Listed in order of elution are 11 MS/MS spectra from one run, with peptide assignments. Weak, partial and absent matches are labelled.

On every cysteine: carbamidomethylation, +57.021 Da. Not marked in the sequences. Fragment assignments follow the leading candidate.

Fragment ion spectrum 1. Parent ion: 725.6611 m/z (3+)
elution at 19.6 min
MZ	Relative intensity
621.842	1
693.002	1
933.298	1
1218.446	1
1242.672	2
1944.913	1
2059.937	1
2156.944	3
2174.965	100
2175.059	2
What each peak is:
- y11, 1242.672
- y11^2+, 621.842
- y16, 1944.913
- y17, 2059.937
- b7, 933.298
- b9, 1218.446
- precursor-H3PO4^3+, 693.002
- precursor, 2174.965
Putative peptide: DDTSRY(+79.97)DERPGPSPLPHR (35%) / DDTS(+79.97)RYDERPGPSPLPHR (15%) / DDT(+79.97)SRYDERPGPSPLPHR (5%)

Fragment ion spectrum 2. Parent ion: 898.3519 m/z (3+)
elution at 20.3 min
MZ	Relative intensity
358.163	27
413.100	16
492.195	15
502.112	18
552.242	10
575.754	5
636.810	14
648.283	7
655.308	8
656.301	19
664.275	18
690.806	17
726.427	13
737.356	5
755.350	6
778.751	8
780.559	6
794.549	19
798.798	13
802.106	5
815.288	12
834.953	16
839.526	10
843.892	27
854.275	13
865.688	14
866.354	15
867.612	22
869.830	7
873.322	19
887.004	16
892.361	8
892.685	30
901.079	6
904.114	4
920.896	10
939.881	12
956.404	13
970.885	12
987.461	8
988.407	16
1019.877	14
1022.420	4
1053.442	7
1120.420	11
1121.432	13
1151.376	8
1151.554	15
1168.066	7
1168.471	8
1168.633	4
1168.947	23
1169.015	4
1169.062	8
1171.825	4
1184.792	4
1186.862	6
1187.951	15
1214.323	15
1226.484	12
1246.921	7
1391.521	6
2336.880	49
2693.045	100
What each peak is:
- y6, 648.283
- y7, 815.288
- y9^2+, 492.195
- y15^2+, 869.830
- y18^2+, 1019.877
- b3, 358.163
- b17^2+, 939.881
- y18-H3PO4^2+, 970.885
- precursor-H3PO4^3+, 865.688
- precursor-H2O^3+, 892.361
- precursor-NH3^3+, 892.685
- precursor, 2693.045
Putative peptide: EDLPAENGETKTEES(+79.97)PAS(+79.97)DEAGEK (80%) / EDLPAENGETKT(+79.97)EESPAS(+79.97)DEAGEK (5%)

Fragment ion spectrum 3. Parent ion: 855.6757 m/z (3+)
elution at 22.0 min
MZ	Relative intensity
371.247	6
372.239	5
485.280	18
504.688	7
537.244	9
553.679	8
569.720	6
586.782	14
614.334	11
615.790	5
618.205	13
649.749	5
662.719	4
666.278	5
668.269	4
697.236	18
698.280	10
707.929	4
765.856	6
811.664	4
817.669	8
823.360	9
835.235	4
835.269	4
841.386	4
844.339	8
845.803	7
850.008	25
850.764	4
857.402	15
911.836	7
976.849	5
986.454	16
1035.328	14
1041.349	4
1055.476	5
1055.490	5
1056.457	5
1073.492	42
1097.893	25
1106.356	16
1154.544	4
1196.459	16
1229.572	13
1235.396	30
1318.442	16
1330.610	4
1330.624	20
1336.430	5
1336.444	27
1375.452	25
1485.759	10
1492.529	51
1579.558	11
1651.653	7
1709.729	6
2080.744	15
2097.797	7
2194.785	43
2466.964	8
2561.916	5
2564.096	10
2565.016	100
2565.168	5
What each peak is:
- y3, 371.247
- y4, 485.280
- y5, 614.334
- y7, 857.402
- y8, 986.454
- y9, 1073.492
- y9^2+, 537.244
- y10^2+, 586.782
- y11, 1229.572
- y12, 1330.624
- y14^2+, 765.856
- b6, 835.235
- b8, 1035.328
- b9, 1106.356
- b9^2+, 553.679
- b10, 1235.396
- b10^2+, 618.205
- b11, 1336.444
- b12^2+, 697.236
- b13, 1492.529
- b14, 1579.558
- b16^2+, 911.836
- b18, 2080.744
- b19, 2194.785
- b19^2+, 1097.893
- y9-H2O, 1055.476
- y9-NH3, 1056.457
- y10-H2O, 1154.544
- b9-H3PO4^2+, 504.688
- b11-H2O, 1318.442
- b12-H2O, 1375.452
- b15-H2O^2+, 845.803
- precursor-NH3^3+, 850.008
- precursor, 2565.016
Putative peptide: SREQS(+79.97)S(+79.97)EAAETGVSENEENPVR (70%) / S(+79.97)REQS(+79.97)SEAAETGVSENEENPVR (15%) / S(+79.97)REQSS(+79.97)EAAETGVSENEENPVR (10%)

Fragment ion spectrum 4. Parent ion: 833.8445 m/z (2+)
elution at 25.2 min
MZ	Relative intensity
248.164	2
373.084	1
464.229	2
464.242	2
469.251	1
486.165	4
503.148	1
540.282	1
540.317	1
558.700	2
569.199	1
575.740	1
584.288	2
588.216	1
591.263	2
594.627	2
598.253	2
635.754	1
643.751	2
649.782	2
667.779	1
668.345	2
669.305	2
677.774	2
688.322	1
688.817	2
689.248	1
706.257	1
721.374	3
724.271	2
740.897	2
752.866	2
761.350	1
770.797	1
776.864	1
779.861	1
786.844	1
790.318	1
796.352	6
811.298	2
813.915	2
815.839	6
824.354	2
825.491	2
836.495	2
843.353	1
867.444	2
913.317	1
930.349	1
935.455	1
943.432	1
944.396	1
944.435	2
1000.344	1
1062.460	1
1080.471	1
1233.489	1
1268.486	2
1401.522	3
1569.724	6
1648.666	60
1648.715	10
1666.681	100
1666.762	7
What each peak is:
- y2, 248.164
- y4, 464.229
- y7, 796.352
- y8, 943.432
- y9, 1080.471
- y10^2+, 591.263
- b3, 486.165
- b5, 724.271
- y9-H2O, 1062.460
- b4-H2O, 569.199
- b5-H2O, 706.257
- b10-H2O^2+, 643.751
- b11-H2O, 1401.522
- precursor, 1666.681
Putative peptide: EIY(+79.97)THFTCATDTK (90%)

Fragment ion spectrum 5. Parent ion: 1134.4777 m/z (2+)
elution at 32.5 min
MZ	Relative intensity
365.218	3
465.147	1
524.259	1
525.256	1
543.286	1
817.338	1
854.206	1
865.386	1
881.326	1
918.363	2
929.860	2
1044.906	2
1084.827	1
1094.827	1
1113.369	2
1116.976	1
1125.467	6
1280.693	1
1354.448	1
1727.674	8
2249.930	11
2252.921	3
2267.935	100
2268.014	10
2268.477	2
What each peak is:
- y15, 1727.674
- y16^2+, 929.860
- b5-NH3, 524.259
- precursor-H2O^2+, 1125.467
- precursor, 2267.935
Putative peptide: QPAIMPGQSYGLEDGSCS(+79.97)YK (20%) / QPAIMPGQSYGLEDGS(+79.97)CSYK (15%) / QPAIMPGQS(+79.97)YGLEDGSCSYK (10%) / QPAIMPGQSY(+79.97)GLEDGSCSYK (5%)

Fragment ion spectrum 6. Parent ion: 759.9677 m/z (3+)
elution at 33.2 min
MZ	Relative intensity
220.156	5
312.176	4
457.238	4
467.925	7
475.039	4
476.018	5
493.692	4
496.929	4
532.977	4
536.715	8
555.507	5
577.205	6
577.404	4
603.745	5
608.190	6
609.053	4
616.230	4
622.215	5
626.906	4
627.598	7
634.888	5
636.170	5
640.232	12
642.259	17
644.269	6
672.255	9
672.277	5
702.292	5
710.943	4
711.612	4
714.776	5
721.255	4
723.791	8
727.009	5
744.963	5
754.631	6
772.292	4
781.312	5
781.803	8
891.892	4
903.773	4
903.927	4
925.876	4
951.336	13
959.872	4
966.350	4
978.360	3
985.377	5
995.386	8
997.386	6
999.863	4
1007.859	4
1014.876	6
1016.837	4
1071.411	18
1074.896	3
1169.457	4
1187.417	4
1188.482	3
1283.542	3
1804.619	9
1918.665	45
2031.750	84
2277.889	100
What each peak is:
- y2, 312.176
- y7, 985.377
- y8^2+, 536.715
- y10^2+, 642.259
- y11^2+, 723.791
- y12^2+, 781.312
- y13, 1804.619
- y14, 1918.665
- y14^3+, 640.232
- y15, 2031.750
- y16^3+, 710.943
- b7, 995.386
- y11-H2O^2+, 714.776
- y12-H2O^2+, 772.292
- y14-NH3^2+, 951.336
- y15-NH3^2+, 1007.859
- b4-NH3, 457.238
- b7-NH3, 978.360
- b9-H2O, 1188.482
- precursor, 2277.889
- internal-NY(+79.97)DY, 636.170
Putative peptide: FVINY(+79.97)DYPNSSEDY(+79.97)VHR (85%) / FVINYDY(+79.97)PNSS(+79.97)EDYVHR (5%)

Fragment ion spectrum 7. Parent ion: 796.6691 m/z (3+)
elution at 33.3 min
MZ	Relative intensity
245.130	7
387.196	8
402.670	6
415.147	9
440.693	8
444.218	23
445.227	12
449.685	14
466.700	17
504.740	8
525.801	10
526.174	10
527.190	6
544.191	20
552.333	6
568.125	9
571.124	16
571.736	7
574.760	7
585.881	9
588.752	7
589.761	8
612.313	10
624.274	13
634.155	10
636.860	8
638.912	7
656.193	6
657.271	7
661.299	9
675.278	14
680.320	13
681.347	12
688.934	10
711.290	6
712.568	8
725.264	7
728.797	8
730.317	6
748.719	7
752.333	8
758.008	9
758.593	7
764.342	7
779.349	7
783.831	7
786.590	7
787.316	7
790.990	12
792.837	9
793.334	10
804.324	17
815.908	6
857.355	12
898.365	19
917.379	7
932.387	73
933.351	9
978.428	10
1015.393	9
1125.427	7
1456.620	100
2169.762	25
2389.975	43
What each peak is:
- y3, 387.196
- y4, 444.218
- y8, 898.365
- y8^2+, 449.685
- y13, 1456.620
- y13^2+, 728.797
- y14^2+, 792.837
- y15^2+, 857.355
- y17^2+, 978.428
- b6, 675.278
- b7, 804.324
- b8, 932.387
- y6-H3PO4, 612.313
- y14-H2O^2+, 783.831
- b4-H2O, 415.147
- b5-H2O, 544.191
- b6-H2O, 657.271
- precursor-NH3^3+, 790.990
- internal-PF, 245.130
- y14^2+ iso1, 793.334
Putative peptide: EESSELEQPFAQDTSS(+79.97)VGPDR (70%) / EESSELEQPFAQDTS(+79.97)SVGPDR (15%)

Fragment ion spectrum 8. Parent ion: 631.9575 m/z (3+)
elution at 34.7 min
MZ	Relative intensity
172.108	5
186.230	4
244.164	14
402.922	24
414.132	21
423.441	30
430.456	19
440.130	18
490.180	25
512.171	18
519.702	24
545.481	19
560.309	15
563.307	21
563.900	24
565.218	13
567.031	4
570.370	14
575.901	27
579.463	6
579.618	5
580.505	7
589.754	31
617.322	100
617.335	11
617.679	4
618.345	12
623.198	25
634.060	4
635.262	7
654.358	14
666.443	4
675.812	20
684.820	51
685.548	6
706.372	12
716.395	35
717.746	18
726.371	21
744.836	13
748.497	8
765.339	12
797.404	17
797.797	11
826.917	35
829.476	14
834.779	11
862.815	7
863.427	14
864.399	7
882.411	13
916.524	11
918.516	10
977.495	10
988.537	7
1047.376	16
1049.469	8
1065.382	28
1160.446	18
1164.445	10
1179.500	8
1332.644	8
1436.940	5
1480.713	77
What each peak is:
- y2, 244.164
- y5, 560.309
- y6, 617.322
- y7, 716.395
- y8, 829.476
- y9, 916.524
- y13, 1480.713
- y14^2+, 797.404
- b8, 1065.382
- y12-NH3^2+, 675.812
- b8-H2O, 1047.376
- b9-H2O, 1160.446
- internal-IY(+79.97)HA, 565.218
Putative peptide: Y(+79.97)GLIY(+79.97)HASLVGQTSPK (98%)

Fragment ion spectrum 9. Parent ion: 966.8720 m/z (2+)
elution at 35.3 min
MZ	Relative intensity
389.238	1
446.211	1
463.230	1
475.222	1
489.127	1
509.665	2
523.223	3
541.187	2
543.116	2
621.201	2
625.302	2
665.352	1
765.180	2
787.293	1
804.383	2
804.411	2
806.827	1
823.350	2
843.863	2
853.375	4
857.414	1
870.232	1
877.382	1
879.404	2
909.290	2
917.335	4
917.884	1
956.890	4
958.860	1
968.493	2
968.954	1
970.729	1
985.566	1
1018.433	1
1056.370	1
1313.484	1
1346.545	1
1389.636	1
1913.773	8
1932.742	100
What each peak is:
- y7, 1056.370
- y9, 1313.484
- y13^2+, 917.335
- b7, 877.382
- precursor-H3PO4^2+, 917.884
- precursor, 1932.742
Putative peptide: VPMYEEQWS(+79.97)YYDDK (25%) / VPMYEEQWSYY(+79.97)DDK (20%) / VPMYEEQWSY(+79.97)YDDK (15%)

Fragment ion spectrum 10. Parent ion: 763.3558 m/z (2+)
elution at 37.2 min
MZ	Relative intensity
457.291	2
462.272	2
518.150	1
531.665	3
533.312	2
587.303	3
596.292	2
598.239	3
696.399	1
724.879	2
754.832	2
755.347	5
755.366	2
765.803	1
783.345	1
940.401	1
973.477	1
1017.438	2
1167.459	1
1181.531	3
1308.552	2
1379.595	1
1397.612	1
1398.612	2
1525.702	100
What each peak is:
- y4, 462.272
- y5, 533.312
- y9, 1181.531
- y11, 1397.612
- b5, 587.303
- b9^2+, 598.239
- b10, 1308.552
- b11, 1379.595
- precursor-NH3^2+, 754.832
- precursor, 1525.702
- y11 iso1, 1398.612
Putative peptide: KSEIEY(+79.97)YAMLAK (60%) / KSEIEYY(+79.97)AMLAK (30%)

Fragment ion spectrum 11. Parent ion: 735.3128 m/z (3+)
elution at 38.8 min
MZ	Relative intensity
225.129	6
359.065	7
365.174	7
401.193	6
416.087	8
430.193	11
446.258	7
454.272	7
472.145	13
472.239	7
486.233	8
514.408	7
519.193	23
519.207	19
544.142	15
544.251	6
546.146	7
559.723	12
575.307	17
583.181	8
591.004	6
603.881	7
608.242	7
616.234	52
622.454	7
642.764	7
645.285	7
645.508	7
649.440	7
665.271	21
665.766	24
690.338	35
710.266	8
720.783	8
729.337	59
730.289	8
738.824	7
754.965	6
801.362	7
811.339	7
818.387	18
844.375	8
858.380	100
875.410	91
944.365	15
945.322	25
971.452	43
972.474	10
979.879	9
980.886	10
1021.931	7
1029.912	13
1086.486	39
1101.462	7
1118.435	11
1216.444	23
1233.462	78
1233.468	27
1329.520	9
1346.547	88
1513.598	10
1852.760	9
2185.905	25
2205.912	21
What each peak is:
- y4, 446.258
- y5, 575.307
- y6, 690.338
- y7, 818.387
- y8, 875.410
- y9, 1118.435
- y9^2+, 559.723
- y10, 1233.468
- y11, 1346.547
- b3, 519.207
- b5, 729.337
- b5^2+, 365.174
- b6, 858.380
- b7, 971.452
- b7^2+, 486.233
- b8, 1086.486
- b9, 1329.520
- b9^2+, 665.271
- b14^2+, 944.365
- b15^2+, 979.879
- y7-NH3, 801.362
- y10-NH3, 1216.444
- y10-H2O^2+, 608.242
- y16-NH3^2+, 1029.912
- internal-DY(+79.97), 359.065
- internal-DY(+79.97)G, 416.087
- internal-IDY(+79.97), 472.145
- internal-DY(+79.97)GQ, 544.142
Putative peptide: KFY(+79.97)PLEIDY(+79.97)GQDEEAVK (99%)

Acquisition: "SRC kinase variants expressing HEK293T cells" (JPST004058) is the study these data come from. The biological material was derived from Homo sapiens. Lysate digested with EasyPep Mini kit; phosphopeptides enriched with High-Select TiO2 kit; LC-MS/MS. Experimental condition: strain: HEK293T; material: cell lysate; extract: TiO2 phosphopeptide enrichment. Proteolysis was carried out with trypsin.